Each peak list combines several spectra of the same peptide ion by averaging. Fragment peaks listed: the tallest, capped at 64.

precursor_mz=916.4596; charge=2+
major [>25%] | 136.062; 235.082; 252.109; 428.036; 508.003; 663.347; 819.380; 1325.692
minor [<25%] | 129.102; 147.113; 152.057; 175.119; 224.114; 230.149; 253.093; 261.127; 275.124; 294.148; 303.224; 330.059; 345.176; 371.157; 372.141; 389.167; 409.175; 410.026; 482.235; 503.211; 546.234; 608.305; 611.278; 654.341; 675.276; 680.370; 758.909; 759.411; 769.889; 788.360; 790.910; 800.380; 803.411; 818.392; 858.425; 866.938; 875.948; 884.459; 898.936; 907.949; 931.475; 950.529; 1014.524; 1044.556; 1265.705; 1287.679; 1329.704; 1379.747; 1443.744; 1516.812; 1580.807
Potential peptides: {"NHHNTTILLIEHDM[+15.9949]K": "99%"}
Molecular formula: C78H126N24O25S; Monoisotopic mass: 1830.9047 Da; From protein: High-affinity branched-chain amino acid transport ATP-binding protein LivG (livG, P0A9S7); Residues: 201-215; Organism: Escherichia coli
Fragment matches: 147.113: y1; 294.148: y2; 409.175: y3; 546.234: y4; 675.276: y5; 788.360: y6; 1014.524: y8; 1329.704: y11; 1443.744: y12; 1580.807: y13; 790.910: y13++; 252.109: b2; 389.167: b3; 503.211: b4; 818.392: b7; 931.475: b8; 1044.556: b9; 769.889: b13++; 129.102: y1-H2O; 230.149: y2-CH4SO; 345.176: y3-CH4SO; 482.235: y4-CH4SO; 611.278: y5-CH4SO; 950.529: y8-CH4SO; 1265.705: y11-CH4SO; 1379.747: y12-CH4SO; 1516.812: y13-CH4SO; 758.909: y13-CH4SO++; 235.082: b2-NH3; 371.157: b3-H2O; 372.141: b3-NH3; 800.380: b7-H2O; 224.114: a2; 884.459: parent-CH4SO++; 907.949: parent-NH3++; 759.411: y13-CH4SO++ 13C

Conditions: Source organism: Escherichia coli. Acquired with HCD fragmentation.